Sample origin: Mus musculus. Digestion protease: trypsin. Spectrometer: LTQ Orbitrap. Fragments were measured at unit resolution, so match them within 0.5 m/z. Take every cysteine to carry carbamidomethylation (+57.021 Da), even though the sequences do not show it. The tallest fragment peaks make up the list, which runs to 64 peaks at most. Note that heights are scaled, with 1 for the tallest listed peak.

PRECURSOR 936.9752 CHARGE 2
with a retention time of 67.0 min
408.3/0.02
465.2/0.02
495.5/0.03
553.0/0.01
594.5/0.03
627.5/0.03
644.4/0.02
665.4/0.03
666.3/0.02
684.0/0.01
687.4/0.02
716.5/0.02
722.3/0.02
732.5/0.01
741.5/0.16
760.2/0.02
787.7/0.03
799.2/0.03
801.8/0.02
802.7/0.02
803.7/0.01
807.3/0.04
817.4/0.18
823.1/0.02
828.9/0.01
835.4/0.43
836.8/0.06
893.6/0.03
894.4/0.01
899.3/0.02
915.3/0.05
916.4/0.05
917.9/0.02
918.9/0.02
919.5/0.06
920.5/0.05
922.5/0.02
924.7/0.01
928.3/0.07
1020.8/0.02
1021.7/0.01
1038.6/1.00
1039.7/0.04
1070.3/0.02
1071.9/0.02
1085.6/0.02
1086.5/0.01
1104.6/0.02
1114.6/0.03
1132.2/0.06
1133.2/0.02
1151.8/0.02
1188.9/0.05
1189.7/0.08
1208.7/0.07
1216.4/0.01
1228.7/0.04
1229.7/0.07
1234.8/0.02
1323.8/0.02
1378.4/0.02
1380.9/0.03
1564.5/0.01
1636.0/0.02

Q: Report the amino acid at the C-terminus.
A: Arginine, written R.

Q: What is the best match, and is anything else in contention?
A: AEYEGDGIPTVFVSVAGR(+6.02)
Reliability: 99%

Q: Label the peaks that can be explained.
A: 408.3 is y4, 495.5 is y5, 594.5 is y6, 665.4 is b6, 722.3 is b7, 741.5 is y7, 807.3 is a8, 817.4 is b8-H2O, 835.4 is b8, 928.3 is precursor-H2O++, 1020.8 is y10-H2O, 1038.6 is y10, 1039.7 is y10 iso1, 1114.6 is b11-H2O, 1151.8 is y11, 1208.7 is y12, 1323.8 is y13, 1380.9 is y14, 1636.0 is b16

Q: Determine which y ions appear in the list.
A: y4, y5, y6, y7, y10, y11, y12, y13 and y14.